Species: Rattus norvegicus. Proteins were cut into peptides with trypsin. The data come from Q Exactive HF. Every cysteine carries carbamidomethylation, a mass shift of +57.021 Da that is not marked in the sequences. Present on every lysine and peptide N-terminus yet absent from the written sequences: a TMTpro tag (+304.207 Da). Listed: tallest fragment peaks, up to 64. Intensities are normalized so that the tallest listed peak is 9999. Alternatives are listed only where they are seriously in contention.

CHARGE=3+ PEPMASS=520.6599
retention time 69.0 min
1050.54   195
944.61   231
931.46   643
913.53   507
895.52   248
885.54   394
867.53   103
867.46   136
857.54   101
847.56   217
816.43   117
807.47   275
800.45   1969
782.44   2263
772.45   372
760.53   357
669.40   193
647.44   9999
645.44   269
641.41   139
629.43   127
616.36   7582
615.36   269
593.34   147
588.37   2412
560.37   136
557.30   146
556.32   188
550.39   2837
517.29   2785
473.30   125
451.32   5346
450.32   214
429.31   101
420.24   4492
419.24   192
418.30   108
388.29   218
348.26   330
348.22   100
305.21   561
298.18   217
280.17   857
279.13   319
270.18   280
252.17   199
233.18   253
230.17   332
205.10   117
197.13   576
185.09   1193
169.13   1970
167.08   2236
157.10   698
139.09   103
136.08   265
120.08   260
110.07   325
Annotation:
y3 647.44
b3 616.36
y1 451.32
b1 420.24
y2 550.39
b2 517.29
a3 588.37
b5-18 782.44
internal-PS-18 167.08
internal-PV-28 169.13
b5 800.45
internal-PS 185.09
internal-PSL-18 280.17
internal-PS-28 157.10
internal-PV 197.13
cleaved tag 305.21
b6 913.53
a6 885.54
a5 772.45
y4 760.53
b6-18 895.52
y6 944.61
internal-PSL 298.18
y5 847.56
y3-18 629.43
Putative IDs:
1. DPVPSLPVK: 0.99
Explained intensity: 88%
Bonds covered: 8 of 8
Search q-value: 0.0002
Neutral mass: 1558.958 Da